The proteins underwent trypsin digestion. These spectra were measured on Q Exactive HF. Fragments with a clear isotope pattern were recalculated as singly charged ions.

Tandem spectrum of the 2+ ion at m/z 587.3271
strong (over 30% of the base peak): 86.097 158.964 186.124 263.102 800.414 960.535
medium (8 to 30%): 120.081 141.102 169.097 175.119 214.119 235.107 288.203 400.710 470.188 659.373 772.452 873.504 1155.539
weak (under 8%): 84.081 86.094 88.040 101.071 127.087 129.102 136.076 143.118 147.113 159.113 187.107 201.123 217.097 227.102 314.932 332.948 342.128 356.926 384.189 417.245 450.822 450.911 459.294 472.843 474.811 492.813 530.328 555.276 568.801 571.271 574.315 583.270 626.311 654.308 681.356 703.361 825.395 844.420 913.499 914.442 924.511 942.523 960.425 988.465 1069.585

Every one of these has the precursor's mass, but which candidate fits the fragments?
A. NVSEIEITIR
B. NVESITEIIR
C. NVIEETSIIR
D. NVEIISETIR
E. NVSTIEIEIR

E
Matched b and y ions by option: 5 for A, 5 for B, 4 for C, 4 for D and 9 for E.

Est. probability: 0.99
Assignments:
  86.097 immonium L/I
  159.113 internal VS-CO
  169.097 internal VS-H2O
  175.119 y1
  186.124 a2
  187.107 internal VS
  214.119 b2
  288.203 y2
  384.189 b4-H2O
  417.245 y3
  530.328 y4
  626.311 b6-H2O
  659.373 y5
  772.452 y6
  873.504 y7
  942.523 y8-H2O
  960.535 y8